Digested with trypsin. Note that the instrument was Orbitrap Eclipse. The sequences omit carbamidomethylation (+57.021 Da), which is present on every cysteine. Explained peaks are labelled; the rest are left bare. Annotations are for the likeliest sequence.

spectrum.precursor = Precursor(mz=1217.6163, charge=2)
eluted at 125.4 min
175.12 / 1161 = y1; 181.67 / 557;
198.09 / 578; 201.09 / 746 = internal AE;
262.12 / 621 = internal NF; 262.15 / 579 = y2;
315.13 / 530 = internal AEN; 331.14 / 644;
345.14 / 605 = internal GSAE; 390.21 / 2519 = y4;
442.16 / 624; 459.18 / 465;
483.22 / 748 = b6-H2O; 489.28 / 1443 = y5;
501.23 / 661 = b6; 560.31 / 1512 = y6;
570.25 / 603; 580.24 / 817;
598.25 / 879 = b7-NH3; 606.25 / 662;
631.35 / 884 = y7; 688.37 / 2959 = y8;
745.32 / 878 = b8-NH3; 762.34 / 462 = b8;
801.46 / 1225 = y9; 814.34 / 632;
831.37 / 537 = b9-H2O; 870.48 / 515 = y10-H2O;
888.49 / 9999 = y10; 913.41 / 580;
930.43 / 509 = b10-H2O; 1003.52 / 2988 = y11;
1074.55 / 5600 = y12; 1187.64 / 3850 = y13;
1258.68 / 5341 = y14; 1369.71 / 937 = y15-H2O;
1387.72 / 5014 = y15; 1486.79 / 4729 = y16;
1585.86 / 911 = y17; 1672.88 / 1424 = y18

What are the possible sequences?
GVGSAENFSVVEALADSLGAAVGASR
Certainty: high, 99%
Alternative assignments: none close

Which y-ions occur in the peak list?
y1, y2, y4, y5, y6, y7, y8, y9, y10, y11, y12, y13, y14, y15, y16, y17 and y18.

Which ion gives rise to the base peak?
mz=888.49; ion=y10; description=the last 10 residues (SLGAAVGASR), charge 1+

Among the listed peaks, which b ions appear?
b6 and b8.